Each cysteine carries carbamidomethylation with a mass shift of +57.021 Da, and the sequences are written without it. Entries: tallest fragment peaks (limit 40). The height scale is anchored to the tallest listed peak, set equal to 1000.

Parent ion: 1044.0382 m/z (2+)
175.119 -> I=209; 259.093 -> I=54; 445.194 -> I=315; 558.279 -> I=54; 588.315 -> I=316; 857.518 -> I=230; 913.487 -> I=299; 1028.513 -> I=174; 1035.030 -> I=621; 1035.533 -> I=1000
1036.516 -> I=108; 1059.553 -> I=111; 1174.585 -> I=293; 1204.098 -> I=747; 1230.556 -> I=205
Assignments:
175.119	y1
558.279	b11^2
588.315	b6
857.518	y7
913.487	b9
1028.513	b10
1035.030	precursor-H2O^2
1035.533	precursor-NH3^2
1059.553	y9
1174.585	y10
1230.556	b12
Suggested sequence: KMSAGIPLDDSDRAGWLVR
Estimated probability: 90%
Close rivals: n/a
Molecular formula: C90H147N27O28S; Calculated mass: 2086.0630 Da; Precursor mass error: -0.5 ppm; Explained intensity: 74%; Bond coverage: 6 of 18; Protein: Gluconokinase (gnuK, Q88HE4); Position in protein: 47-65; Organism: Pseudomonas putida

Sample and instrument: Species sampled: Pseudomonas putida KT2440. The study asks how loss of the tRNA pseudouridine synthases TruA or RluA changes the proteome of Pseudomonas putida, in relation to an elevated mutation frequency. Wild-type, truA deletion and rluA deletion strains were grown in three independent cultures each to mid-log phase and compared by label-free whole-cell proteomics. Experimental condition: strain: PaW85 (KT2440 isogenic); material: whole cells; genotype: wild type; medium: M9 glucose + casamino acids; time: mid-log phase. Proteins were subjected to digestion with trypsin. The spectra were recorded on LTQ Orbitrap XL.